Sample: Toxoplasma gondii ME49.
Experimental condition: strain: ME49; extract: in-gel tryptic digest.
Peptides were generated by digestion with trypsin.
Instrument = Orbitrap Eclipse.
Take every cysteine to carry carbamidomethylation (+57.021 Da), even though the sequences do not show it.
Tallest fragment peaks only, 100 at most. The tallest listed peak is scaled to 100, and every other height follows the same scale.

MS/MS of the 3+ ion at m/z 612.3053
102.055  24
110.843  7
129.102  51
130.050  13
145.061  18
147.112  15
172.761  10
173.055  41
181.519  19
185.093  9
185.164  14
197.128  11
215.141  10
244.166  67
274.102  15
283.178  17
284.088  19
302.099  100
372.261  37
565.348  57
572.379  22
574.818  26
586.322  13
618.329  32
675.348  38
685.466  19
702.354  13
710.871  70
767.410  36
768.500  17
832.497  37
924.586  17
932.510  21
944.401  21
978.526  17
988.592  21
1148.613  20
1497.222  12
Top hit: DGEIANSCGVM[Oxidation]ITVKPK, 0.99
Molecular formula: C76H131N21O27S2 | Intensity explained: 77% | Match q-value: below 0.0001 | Taxon: Toxoplasma gondii | Stretches of unproven order: D1-G2, G9-V10, T13-V14
Marked peaks:
102.06 immonium E
129.10 y1-H2O
145.06 a2
147.11 y1
173.06 b2
197.13 internal IT-H2O
215.14 internal IT
244.17 y2
274.10 a3
284.09 b3-H2O
302.10 b3
372.26 y3
572.38 y5
574.82 y10 2+
618.33 y11 2+
675.35 y12 2+
685.47 y6
702.35 y13-NH3 2+
710.87 y13 2+
767.41 y14 2+
768.50 y7-CH4SO
832.50 y7
924.59 y9-CH4SO
988.59 y9
1148.61 y10